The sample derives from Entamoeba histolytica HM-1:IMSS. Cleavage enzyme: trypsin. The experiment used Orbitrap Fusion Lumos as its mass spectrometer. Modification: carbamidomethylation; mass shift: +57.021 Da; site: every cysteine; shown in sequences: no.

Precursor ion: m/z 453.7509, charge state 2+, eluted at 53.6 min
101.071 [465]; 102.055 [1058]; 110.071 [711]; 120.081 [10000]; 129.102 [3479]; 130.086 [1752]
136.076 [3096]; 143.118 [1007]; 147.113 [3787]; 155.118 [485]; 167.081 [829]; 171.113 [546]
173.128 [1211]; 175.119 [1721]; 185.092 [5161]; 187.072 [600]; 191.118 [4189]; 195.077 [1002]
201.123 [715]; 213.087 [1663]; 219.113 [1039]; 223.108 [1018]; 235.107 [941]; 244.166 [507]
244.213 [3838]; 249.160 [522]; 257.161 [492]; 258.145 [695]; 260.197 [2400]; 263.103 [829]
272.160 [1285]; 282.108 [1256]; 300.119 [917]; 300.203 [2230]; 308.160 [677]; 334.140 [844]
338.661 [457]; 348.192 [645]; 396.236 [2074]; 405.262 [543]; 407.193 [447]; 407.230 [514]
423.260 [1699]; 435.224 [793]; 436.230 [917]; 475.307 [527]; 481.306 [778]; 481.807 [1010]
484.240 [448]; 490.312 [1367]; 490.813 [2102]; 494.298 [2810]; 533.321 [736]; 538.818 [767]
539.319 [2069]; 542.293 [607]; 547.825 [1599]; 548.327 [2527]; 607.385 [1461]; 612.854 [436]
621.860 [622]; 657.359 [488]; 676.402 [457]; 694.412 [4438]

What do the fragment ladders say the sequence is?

The 2+ precursor ion, m/z 453.7509, has neutral mass 905.487 Da.

Series: y; read from: C-terminus; start: water plus a proton (19.018):
y1 147.113: +128.095 = K
y2 260.197: +113.084 = L/I
y3 423.260: +163.063 = Y
y4 494.298: +71.038 = A
y5 607.385: +113.087 = L/I
y6 694.412: +87.027 = S
Delta (MH+ - last y): 212.08 = tentatively D + P, order unknown

b ladder, starting at 1.007 for a proton, read from the N-terminus:
b2 213.087: +212.080 = tentatively D + P, order unknown
b3 300.119: +87.032 = S
b5 484.240: +184.121 = tentatively A + L/I, order unknown
Interval from the last b ion to the full peptide (MH+ less H2O): 404.24 = a stretch of undetermined residues

Putting the steps together: [212.080 Da]SLAYLK. This is not a full sequence. Each L may be isoleucine.

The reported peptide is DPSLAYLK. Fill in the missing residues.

DP accounts for the 212.080 gap (calc. 212.080).
Whole peptide: calculated 905.486 Da, measured 905.487.

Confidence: firm, 99%
Explained peaks: a2 at 185.092 | y6 at 694.412 | y1 at 147.113 | y1-H2O at 129.102 | imm(Y) at 136.076 | y4 at 494.298 | y2 at 260.197 | y7(2+) at 396.236 | y1-NH3 at 130.086 | y3 at 423.260 | b2 at 213.087 | y5 at 607.385 | int. SLA at 272.160 | b3-H2O at 282.108 | b2-H2O at 195.077 | b3 at 300.119 | int. SLAY at 435.224 | int. LAY at 348.192 | y6-H2O at 676.402 | b5 at 484.240